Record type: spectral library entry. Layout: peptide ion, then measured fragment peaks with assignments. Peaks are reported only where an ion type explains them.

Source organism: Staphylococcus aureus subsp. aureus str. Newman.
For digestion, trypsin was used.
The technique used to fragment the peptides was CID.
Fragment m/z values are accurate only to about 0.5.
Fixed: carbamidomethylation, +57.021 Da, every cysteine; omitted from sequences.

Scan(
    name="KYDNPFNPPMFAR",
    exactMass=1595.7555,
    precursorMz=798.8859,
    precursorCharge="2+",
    mzs=[407.27, 504.26, 621.35, 718.43, 719.43, 765.54, 790.12, 832.53, 833.49, 862.48, 863.51, 879.41, 880.45, 979.62, 1076.58, 1077.63, 1190.63, 1191.63, 1305.68],
    intensities=[63, 80, 63, 1000, 292, 125, 296, 129, 75, 164, 87, 249, 81, 78, 429, 220, 227, 118, 112],
    ion=["b3", "b4-NH3", "y5", "y6", "y6 13C", "b6", "precursor-H2O 2+", "y7", "y7 13C", "b7-NH3", "b7-NH3 13C", "b7", "b7 13C", "y8", "y9", "y9 13C", "y10", "y10 13C", "y11"]
)
Confidence: very strong, 99%

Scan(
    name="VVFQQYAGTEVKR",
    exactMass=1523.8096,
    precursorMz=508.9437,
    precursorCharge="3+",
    mzs=[171.18, 199.09, 442.99, 476.16, 526.44, 590.34, 664.00, 713.53],
    intensities=[40, 44, 187, 27, 40, 50, 1000, 53],
    ion=["a2", "b2", "y11 3+", "y12 3+", "y9 2+", "y10 2+", "y11 2+", "y12 2+"]
)
Confidence: very strong, 99%

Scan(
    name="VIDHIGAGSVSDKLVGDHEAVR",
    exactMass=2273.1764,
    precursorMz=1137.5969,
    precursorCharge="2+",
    mzs=[578.31, 611.39, 612.41, 783.44, 882.48, 905.75, 931.64, 974.31, 995.66, 1123.70, 1124.66, 1128.75, 1151.60, 1279.76, 1280.76, 1325.67, 1491.90, 1493.01, 1511.81, 1568.89, 1645.97, 1663.91, 1664.96, 1697.01, 1698.05],
    intensities=[129, 565, 83, 93, 154, 129, 81, 1000, 72, 511, 162, 103, 113, 79, 72, 116, 118, 71, 75, 98, 110, 243, 246, 308, 316],
    ion=["b5", "y5", "y5 13C", "y7", "y8", "y18 2+", "b10-H2O", "y19 2+", "y9", "y10", "y10 13C", "precursor-H2O 2+", "b12", "b13", "b13 13C", "y12", "b15", "b15 13C", "y14", "y15", "b17-H2O", "b17", "b17 13C", "y17", "y17 13C"]
)
Confidence: very strong, 99%